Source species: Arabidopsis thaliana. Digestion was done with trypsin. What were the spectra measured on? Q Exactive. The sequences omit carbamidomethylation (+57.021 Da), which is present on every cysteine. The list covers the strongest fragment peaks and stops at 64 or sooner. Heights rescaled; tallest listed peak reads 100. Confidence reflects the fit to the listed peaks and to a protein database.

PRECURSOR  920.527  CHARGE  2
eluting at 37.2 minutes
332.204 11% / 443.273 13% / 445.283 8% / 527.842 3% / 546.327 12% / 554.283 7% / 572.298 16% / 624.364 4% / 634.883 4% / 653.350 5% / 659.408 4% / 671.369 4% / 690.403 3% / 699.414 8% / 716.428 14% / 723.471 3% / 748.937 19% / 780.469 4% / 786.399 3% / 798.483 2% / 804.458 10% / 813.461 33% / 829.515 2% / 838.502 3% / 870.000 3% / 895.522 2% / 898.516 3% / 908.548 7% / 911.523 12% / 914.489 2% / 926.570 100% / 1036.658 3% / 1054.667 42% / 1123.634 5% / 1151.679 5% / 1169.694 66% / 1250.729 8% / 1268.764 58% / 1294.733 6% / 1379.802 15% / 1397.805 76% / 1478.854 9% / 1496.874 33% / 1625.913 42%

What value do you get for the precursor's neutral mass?
Multiplying (m/z − 1.00728) by 2 gives a neutral mass of 1839.039 Da.

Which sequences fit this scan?
TIEVEVDKPLGLTLGQK (prob. 99%)

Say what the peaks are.
- 926.570: y9
- 1397.805: y13
- 1169.694: y11
- 1268.764: y12
- 1054.667: y10
- 1625.913: y15
- 813.461: y15²⁺
- 1496.874: y14
- 748.937: y14²⁺
- 572.298: b5
- 1379.802: y13-H2O
- 716.428: y7
- 546.327: y5
- 911.523: precursor-H2O²⁺
- 804.458: y15-H2O²⁺
- 1478.854: y14-H2O
- 699.414: y13²⁺
- 1250.729: y12-H2O
- 445.283: y4
- 908.548: y9-H2O
- 554.283: b5-H2O
- 1294.733: b12
- 1151.679: y11-H2O
- 653.350: b6-H2O
- 634.883: y12²⁺
- 671.369: b6
- 659.408: y6
- 870.000: y16²⁺
- 1036.658: y10-H2O
- 690.403: y13-H2O²⁺
- 786.399: b7
- 527.842: y10²⁺
- 829.515: y8
- 914.489: b8

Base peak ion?
Peak m/z 926.570 -> y9: the last 9 residues (PLGLTLGQK), charge 1+.

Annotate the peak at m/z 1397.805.
You are looking at y13 at m/z 1397.805, which corresponds to the last 13 residues (EVDKPLGLTLGQK), charge 1+.

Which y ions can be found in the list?
y4, y5, y6, y7, y8, y9, y10, y11, y12, y13, y14, y15 and y16.

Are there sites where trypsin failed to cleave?
There are none.